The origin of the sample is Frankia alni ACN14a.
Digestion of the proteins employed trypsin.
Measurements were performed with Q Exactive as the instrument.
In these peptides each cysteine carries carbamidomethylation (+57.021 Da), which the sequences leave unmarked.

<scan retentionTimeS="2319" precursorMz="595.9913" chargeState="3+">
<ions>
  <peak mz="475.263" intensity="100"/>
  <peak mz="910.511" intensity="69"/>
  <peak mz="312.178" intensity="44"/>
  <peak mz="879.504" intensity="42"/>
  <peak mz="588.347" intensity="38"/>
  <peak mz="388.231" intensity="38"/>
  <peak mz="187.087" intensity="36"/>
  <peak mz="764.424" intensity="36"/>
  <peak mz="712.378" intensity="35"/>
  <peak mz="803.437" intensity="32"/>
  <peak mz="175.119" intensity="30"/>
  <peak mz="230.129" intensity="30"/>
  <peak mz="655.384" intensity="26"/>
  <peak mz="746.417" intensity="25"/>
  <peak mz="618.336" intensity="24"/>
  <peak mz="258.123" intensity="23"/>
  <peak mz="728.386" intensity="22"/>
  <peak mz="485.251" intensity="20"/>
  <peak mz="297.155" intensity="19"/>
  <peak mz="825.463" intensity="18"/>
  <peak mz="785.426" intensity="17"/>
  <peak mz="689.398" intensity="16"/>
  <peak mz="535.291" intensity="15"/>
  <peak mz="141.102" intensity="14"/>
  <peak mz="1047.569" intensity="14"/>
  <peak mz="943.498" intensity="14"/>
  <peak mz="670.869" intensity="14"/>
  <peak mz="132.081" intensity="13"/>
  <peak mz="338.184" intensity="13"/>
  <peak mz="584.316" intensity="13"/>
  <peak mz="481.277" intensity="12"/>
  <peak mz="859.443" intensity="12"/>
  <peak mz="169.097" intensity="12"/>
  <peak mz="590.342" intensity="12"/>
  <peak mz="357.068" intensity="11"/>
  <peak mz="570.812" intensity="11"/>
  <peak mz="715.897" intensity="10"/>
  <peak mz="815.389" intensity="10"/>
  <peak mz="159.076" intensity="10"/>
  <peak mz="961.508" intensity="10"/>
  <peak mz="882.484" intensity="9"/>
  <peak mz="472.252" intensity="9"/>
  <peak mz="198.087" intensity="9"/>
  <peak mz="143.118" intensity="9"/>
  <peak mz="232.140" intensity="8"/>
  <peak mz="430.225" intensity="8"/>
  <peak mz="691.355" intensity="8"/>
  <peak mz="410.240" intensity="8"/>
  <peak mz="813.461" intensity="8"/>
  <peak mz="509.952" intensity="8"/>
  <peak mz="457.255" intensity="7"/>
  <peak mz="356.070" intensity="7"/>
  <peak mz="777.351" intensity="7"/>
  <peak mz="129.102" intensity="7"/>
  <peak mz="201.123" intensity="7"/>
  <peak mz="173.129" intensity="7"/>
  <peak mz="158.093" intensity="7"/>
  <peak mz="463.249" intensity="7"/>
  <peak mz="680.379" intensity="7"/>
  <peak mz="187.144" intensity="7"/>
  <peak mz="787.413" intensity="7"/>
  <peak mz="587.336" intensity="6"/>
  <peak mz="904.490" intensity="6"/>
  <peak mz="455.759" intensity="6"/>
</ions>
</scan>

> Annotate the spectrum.
158.09  y1-NH3
159.08  internal GT
173.13  a2
175.12  y1
201.12  b2
232.14  y2
338.18  b3
388.23  y4
457.26  y5-H2O
472.25  y11-H2O++
475.26  y5
485.25  b4
584.32  b5
588.35  y6
689.40  y7
712.38  b7
715.90  y16-H2O++
728.39  b16++
746.42  y8
785.43  y9-H2O
803.44  y9
825.46  b8
882.48  b9
904.49  y10
943.50  y11-H2O
961.51  y11

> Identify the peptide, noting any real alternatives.
VTHFVAGIGTGGTISGVGR
Match confidence: high, 99%